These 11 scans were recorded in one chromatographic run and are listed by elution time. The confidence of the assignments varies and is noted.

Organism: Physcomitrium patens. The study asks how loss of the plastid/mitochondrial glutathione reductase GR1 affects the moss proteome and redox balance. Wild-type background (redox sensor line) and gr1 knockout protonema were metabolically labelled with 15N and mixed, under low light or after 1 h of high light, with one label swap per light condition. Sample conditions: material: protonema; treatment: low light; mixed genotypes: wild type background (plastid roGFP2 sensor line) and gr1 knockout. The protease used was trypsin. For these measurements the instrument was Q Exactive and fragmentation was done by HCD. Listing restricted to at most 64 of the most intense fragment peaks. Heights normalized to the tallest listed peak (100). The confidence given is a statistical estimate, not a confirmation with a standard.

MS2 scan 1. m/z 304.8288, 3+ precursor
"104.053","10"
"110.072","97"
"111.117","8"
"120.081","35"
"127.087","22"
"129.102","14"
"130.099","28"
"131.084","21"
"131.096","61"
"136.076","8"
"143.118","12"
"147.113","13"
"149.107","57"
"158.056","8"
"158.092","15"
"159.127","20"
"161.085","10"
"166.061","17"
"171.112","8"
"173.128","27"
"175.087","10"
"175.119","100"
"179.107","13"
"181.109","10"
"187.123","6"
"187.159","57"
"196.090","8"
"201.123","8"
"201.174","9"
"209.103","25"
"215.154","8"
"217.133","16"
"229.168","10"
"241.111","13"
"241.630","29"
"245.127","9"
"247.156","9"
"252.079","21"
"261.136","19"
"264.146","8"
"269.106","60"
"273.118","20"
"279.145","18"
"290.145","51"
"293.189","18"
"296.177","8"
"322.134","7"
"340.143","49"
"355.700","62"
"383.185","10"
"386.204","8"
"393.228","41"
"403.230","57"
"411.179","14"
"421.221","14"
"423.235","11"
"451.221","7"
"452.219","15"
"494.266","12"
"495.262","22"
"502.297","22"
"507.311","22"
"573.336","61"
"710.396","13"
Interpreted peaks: y(1) (175.119); y(2) (290.145); y(3) (403.230); y(4) (502.297); y(5) (573.336); y(6) (710.396); y(6)++ (355.700); y(7)++ (421.221); b(3) (340.143); b(4) (411.179); y(1)-NH3 (158.092); y(2)-NH3 (273.118); y(3)-NH3 (386.204); b(3)-H2O (322.134); a(2) (175.087); a(4) (383.185); internal-AV-CO (143.118); internal-AV (171.112); internal-HA-CO (181.109); internal-HA (209.103); internal-MH-CO (241.111); internal-MH (269.106); immonium M (104.053); immonium H (110.072)
ID: AMHAVLDR
ID confidence: secure, 99%
Other possibilities: -
Monoisotopic mass: 911.4647 Da; Precursor mass error: -0.2 ppm; Matched intensity: 50%; Taxon: Physcomitrium patens; Neutral mass: 911.465 Da

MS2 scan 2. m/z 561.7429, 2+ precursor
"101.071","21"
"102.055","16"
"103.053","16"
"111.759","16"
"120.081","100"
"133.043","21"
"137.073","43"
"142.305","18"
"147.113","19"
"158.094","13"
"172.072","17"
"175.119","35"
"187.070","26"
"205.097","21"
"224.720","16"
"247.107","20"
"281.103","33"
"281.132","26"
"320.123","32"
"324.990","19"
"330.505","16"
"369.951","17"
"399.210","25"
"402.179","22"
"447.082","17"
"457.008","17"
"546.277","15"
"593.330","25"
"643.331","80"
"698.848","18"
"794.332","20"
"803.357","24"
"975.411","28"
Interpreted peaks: y(1) (175.119); y(3) (399.210); y(4) (546.277); y(5) (643.331); y(6) (803.357); y(6)++ (402.179); y(8) (975.411); b(2) (205.097); b(3) (320.123); y(1)-NH3 (158.094); immonium F (120.081); immonium C(cam) (133.043)
ID: FGDC[Carbamidomethyl]PFSHR
ID confidence: secure, 99%
Other possibilities: -
Monoisotopic mass: 1121.4713 Da; Precursor mass error: -0.0 ppm; Matched intensity: 49%; Taxon: Physcomitrium patens; Neutral mass: 1121.471 Da

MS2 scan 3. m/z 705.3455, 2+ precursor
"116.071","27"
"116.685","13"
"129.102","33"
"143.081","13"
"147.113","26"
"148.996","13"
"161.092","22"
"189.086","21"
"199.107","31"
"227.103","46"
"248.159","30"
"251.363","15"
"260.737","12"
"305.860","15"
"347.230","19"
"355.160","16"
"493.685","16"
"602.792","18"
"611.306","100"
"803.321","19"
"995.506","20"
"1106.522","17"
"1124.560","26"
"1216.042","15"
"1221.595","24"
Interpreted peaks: y(1) (147.113); y(2) (248.159); y(3) (347.230); y(8) (995.506); y(9) (1124.560); y(10) (1221.595); y(10)++ (611.306); b(2) (189.086); y(1)-H2O (129.102); y(9)-H2O (1106.522); y(10)-NH3++ (602.792); a(2) (161.092); internal-TP (199.107); internal-PE (227.103); internal-PEQ (355.160)
ID: STPEQEEYVVTK
ID confidence: secure, 99%
Other possibilities: -
Monoisotopic mass: 1408.6722 Da; Precursor mass error: +3.0 ppm; Matched intensity: 74%; Taxon: Physcomitrium patens; Neutral mass: 1408.676 Da

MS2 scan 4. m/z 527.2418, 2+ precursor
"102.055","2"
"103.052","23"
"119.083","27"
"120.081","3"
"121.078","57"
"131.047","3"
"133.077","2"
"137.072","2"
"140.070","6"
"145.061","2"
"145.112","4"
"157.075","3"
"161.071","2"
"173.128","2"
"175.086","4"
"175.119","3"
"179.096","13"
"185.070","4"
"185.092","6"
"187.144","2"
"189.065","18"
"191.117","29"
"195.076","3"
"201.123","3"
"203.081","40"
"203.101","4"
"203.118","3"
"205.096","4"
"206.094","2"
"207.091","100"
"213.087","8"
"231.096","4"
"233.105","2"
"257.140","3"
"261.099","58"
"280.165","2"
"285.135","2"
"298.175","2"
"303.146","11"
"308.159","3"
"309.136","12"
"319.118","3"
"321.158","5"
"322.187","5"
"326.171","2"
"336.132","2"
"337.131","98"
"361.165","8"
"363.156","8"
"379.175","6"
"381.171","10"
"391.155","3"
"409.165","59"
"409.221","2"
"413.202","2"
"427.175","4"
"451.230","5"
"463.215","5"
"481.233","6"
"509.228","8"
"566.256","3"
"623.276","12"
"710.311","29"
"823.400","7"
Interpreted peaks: y(1) (175.119); y(2) (322.187); y(3) (451.230); y(4) (566.256); y(5) (623.276); y(6) (710.311); y(7) (823.400); b(2) (231.096); b(2)-H2O (213.087); b(3)-H2O (326.171); b(4)-H2O (413.202); a(1) (102.055); a(2) (203.101); immonium F (120.081)
ID: ETISGDEFR
ID confidence: uncertain, 45%
Other possibilities: ETLSGDEFR - uncertain, 45%
The sequence fits with Ile and with Leu.
Neutral mass: 1052.469 Da

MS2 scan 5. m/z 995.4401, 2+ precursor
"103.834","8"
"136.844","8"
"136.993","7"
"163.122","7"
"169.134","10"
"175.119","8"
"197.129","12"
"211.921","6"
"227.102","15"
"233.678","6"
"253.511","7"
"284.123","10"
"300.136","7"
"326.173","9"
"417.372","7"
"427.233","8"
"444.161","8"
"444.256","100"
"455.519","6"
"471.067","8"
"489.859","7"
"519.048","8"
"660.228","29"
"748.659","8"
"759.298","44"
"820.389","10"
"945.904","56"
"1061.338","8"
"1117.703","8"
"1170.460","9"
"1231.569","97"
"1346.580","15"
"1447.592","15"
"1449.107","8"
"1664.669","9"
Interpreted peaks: y(1) (175.119); y(4) (444.256); y(7) (820.389); y(11) (1231.569); y(12) (1346.580); y(15) (1664.669); y(17)++ (945.904); b(2) (197.129); b(3) (326.173); b(7) (759.298); b(11) (1170.460); y(4)-NH3 (427.233); a(2) (169.134); internal-PE (227.102); internal-PEG (284.123); internal-PEGC[Carbamidomethyl]TD (660.228)
ID: VPEGC[Carbamidomethyl]TDPNAENFDPTAR
ID confidence: probable, 90%
Other possibilities: -
Monoisotopic mass: 1988.8534 Da; Precursor mass error: +6.1 ppm; Matched intensity: 75%; Taxon: Physcomitrium patens; Neutral mass: 1988.866 Da

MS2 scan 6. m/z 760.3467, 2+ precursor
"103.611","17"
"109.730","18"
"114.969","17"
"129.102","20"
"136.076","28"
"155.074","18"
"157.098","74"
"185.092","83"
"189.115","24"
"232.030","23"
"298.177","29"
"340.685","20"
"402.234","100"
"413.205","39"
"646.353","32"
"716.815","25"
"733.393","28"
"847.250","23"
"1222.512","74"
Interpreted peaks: y(4) (402.234); y(6) (646.353); y(7) (733.393); y(12) (1222.512); b(2) (185.092); b(3) (298.177); b(4) (413.205); y(1)-H2O (129.102); a(2) (157.098)
ID: SPLDDGSDSPFPTGK
ID confidence: probable, 90%
Other possibilities: -
Monoisotopic mass: 1518.6838 Da; Precursor mass error: -3.3 ppm; Matched intensity: 69%; Taxon: Physcomitrium patens; Neutral mass: 1518.679 Da

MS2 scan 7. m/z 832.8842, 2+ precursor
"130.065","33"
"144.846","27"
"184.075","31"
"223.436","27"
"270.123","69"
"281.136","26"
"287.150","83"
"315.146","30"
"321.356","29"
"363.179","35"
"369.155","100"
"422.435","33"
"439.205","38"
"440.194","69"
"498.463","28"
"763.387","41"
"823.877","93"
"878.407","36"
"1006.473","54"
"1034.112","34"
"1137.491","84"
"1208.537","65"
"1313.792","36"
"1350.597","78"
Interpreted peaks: y(7) (763.387); y(8) (878.407); y(9) (1006.473); y(10) (1137.491); y(11) (1208.537); y(13) (1350.597); b(2) (315.146); b(3)-NH3 (369.155); b(4)-H2O (439.205); b(4)-NH3 (440.194); a(2) (287.150); p-H2O++ (823.877)
ID: QWAAAMQDDVTDSVK
ID confidence: probable, 90%
Other possibilities: -
Monoisotopic mass: 1663.7512 Da; Precursor mass error: +1.6 ppm; Matched intensity: 65%; Taxon: Physcomitrium patens; Neutral mass: 1663.754 Da

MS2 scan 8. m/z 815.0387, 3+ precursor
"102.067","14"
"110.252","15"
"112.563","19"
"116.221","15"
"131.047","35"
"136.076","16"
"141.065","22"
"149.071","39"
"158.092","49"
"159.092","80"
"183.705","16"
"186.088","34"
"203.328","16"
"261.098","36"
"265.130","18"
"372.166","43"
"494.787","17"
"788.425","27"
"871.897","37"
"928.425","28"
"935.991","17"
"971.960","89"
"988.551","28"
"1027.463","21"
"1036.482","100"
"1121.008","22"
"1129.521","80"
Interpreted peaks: y(15)++ (871.897); y(16)++ (928.425); y(17)++ (971.960); y(18)++ (1036.482); y(19)++ (1129.521); b(2) (186.088); b(3) (372.166); y(18)-H2O++ (1027.463); y(19)-NH3++ (1121.008); a(2) (158.092); immonium Y (136.076); immonium W (159.092)
ID: NAWESLDSESERVDEYSLGTR
ID confidence: probable, 90%
Other possibilities: -
Monoisotopic mass: 2442.0935 Da; Precursor mass error: +0.3 ppm; Matched intensity: 64%; Taxon: Physcomitrium patens; Neutral mass: 2442.094 Da

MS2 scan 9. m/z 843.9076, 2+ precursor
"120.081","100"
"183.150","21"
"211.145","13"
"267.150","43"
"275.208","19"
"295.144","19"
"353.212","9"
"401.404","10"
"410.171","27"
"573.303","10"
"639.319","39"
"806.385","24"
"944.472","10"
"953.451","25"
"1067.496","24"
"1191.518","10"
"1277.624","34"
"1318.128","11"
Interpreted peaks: y(2) (275.208); y(7) (806.385); y(8) (953.451); y(11) (1277.624); y(11)++ (639.319); b(2) (295.144); b(3) (410.171); b(9) (1067.496); a(2) (267.150); internal-PL-CO (183.150); internal-PL (211.145); immonium F (120.081)
ID: FFDPLNFADTEDKK
ID confidence: probable, 90%
Other possibilities: -
Monoisotopic mass: 1685.7937 Da; Precursor mass error: +4.1 ppm; Matched intensity: 87%; Taxon: Physcomitrium patens; Neutral mass: 1685.801 Da

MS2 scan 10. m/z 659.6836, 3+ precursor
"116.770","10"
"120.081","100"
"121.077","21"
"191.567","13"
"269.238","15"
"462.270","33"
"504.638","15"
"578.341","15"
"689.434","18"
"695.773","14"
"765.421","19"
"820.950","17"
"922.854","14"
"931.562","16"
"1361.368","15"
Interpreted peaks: y(4) (462.270); y(6) (689.434); y(8) (931.562); y(13)++ (765.421); y(10)-NH3++ (578.341); y(14)-NH3++ (820.950); immonium F (120.081)
ID: GDFQELDQLEIVKPFAK
ID confidence: probable, 90%
Other possibilities: -
Monoisotopic mass: 1976.0255 Da; Precursor mass error: +1.8 ppm; Matched intensity: 65%; Taxon: Physcomitrium patens; Neutral mass: 1976.029 Da

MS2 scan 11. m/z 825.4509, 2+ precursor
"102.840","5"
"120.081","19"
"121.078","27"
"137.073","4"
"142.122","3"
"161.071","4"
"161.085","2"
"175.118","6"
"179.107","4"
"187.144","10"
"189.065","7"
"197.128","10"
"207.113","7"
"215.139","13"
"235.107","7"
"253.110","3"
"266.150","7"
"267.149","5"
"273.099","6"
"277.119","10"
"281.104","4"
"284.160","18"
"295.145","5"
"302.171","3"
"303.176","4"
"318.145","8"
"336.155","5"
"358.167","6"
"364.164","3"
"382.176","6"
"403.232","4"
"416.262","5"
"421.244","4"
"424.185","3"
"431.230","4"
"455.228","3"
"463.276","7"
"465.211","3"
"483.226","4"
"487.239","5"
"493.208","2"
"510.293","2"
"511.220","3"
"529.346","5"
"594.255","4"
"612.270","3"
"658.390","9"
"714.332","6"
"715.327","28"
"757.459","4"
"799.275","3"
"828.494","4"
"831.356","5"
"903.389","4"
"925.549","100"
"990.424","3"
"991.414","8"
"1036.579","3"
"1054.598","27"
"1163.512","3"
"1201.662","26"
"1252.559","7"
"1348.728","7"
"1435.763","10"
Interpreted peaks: y(1) (175.118); y(2) (303.176); y(3) (416.262); y(4) (529.346); y(5) (658.390); y(6) (757.459); y(7) (828.494); y(8) (925.549); y(8)++ (463.276); y(9) (1054.598); y(10) (1201.662); y(11) (1348.728); y(12) (1435.763); b(2) (215.139); b(3) (302.171); y(9)-H2O (1036.579); b(2)-H2O (197.128); b(3)-H2O (284.160); b(4)-H2O (431.230); a(2) (187.144); internal-SF-CO (207.113); internal-SF (235.107); internal-FF-CO (267.149); internal-FE (277.119); internal-FF (295.145); internal-TSF-H2O (318.145); internal-TSF (336.155); internal-SFF-H2O (364.164); internal-SFF (382.176); internal-FFE (424.185); internal-TSFF (483.226); internal-PAVEI (510.293); internal-SFFE (511.220); immonium F (120.081)
ID: ITSFFEPAVEIIQR
ID confidence: secure, 99%
Other possibilities: -
Monoisotopic mass: 1648.8825 Da; Precursor mass error: +2.9 ppm; Matched intensity: 67%; Taxon: Physcomitrium patens; Neutral mass: 1648.887 Da